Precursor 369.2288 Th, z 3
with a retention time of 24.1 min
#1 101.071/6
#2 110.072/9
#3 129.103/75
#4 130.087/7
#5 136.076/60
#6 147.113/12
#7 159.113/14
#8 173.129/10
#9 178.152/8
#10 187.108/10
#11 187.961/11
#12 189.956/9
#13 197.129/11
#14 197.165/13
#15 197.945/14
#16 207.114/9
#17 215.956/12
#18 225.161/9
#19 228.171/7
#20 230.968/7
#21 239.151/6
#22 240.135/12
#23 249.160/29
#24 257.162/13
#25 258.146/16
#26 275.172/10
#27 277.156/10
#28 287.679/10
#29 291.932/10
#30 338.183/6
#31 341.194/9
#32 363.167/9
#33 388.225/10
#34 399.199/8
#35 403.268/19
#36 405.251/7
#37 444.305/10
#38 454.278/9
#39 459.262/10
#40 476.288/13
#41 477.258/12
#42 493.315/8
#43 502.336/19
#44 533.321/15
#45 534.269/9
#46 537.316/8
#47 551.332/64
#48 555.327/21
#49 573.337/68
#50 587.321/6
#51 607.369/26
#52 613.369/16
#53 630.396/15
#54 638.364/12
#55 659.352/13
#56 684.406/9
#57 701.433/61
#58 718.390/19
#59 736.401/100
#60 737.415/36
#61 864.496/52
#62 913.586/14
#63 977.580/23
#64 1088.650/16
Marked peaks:
y1 147.11
y2 275.17
y3 403.27
y4 502.34
y5 630.40
y6 701.43
y7 864.50
y8 977.58
b3 405.25
b4 476.29
y1-H2O 129.10
y1-NH3 130.09
y2-H2O 257.16
y2-NH3 258.15
y5-NH3 613.37
y6-NH3 684.41
b2-NH3 225.16
b3-NH3 388.23
b4-NH3 459.26
b5-NH3 587.32
internal-YAQ 363.17
immonium Q 101.07
immonium Y 136.08
Top candidate: KLYAQVKQK
Certainty: 99%
Modifications: none
Elemental formula: C51H88N14O13
Calculated monoisotopic mass: 1104.6655 Da
Error: -0.9 ppm
Share of listed intensity explained: 41%
Protein match: E3 ubiquitin-protein ligase ARIH1 (ARIH1, Q9Y4X5)
Residues: 433-441
Species: Homo sapiens
Order taken from the database: none

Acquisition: The analysed material came from Homo sapiens. Sample details: strain: ECN90 beta-cell line; material: pancreatic beta cells; treatment: interferon-alpha; fraction: odd HPLC fractions pool. Data were acquired on peptides that had not been treated with a protease. Data were collected on Q Exactive HF.